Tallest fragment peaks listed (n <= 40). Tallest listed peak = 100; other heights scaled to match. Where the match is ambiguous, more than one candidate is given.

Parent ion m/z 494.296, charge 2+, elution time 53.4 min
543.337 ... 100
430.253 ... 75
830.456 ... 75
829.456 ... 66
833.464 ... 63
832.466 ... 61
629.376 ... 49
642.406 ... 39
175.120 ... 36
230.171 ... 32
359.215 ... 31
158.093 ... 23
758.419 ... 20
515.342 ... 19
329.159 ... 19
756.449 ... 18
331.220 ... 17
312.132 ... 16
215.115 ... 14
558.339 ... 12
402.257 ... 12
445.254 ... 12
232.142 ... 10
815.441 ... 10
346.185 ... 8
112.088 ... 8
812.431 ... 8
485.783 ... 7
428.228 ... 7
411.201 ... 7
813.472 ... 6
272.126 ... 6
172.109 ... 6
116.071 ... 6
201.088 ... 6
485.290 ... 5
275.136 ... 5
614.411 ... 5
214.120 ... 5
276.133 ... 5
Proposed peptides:
#1 (tmt)-EAIVNGR - 99%
Mods: a TMT 6/10/11-plex tag on the N-terminus; Formula: C39[13C]4H75N12[15N]O13; Monoisotopic mass: 986.5712 Da; Cleavages seen: 6 of 6; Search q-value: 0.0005
Fragment matches:
112.088  Imm-R-NH3
158.093  y1-NH3
175.120  y1
214.120  internal VN
215.115  y2-NH3
230.171  tag ion
232.142  y2
329.159  y3-NH3
331.220  a1
346.185  y3
359.215  b1
402.257  a2
428.228  y4-NH3
430.253  b2
445.254  y4
485.290  parent-H2O++
485.783  parent-NH3++
515.342  a3
543.337  b3
558.339  y5
614.411  a4
629.376  y6
642.406  b4
756.449  b5
813.472  b6

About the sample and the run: This one is from Desulfitobacterium hafniense DCB-2. Recorded for this sample: strain: DCB-2; material: cells; extract: OFF-Gel peptide fraction; fraction: 06. Proteins were cut into peptides with trypsin. Fragmentation was carried out by HCD, with Orbitrap Fusion Lumos as the instrument.